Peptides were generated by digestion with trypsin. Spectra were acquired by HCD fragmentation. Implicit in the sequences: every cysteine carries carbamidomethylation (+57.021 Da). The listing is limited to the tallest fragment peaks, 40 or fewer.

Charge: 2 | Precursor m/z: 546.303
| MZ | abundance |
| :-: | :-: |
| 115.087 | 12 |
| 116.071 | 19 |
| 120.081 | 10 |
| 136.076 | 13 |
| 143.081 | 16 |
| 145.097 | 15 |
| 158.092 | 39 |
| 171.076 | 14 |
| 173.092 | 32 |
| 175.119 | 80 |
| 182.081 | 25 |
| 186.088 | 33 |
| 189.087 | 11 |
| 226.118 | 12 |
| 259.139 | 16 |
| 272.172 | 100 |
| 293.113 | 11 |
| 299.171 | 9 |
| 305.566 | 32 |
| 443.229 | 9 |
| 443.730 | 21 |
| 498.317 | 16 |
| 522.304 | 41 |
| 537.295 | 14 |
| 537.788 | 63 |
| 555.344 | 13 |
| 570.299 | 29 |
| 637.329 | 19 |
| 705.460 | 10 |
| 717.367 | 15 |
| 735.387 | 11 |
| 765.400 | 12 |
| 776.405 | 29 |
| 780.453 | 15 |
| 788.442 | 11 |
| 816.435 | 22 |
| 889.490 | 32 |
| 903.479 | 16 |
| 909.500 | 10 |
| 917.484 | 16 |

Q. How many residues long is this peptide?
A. A total of 9 residues.

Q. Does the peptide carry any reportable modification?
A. No modifications to list.

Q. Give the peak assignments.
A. 175.119 [y(1) +R], 522.304 [y(4) +FVT], 637.329 [y(5) +D], 186.088 [b(2) +NA], 299.171 [b(3) +I], 570.299 [b(5) +RD], 717.367 [b(6) +F], 816.435 [b(7) +V], 917.484 [b(8) +T], 259.139 [y(2)-NH3], 776.405 [y(6)-NH3], 889.490 [y(7)-NH3], 158.092 [a(2)], 788.442 [a(7)], 537.295 [precursor-H2O²⁺], 537.788 [precursor-NH3²⁺], 120.081 [immonium F]

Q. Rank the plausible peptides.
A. NAIRDFVTR [confident, 99%]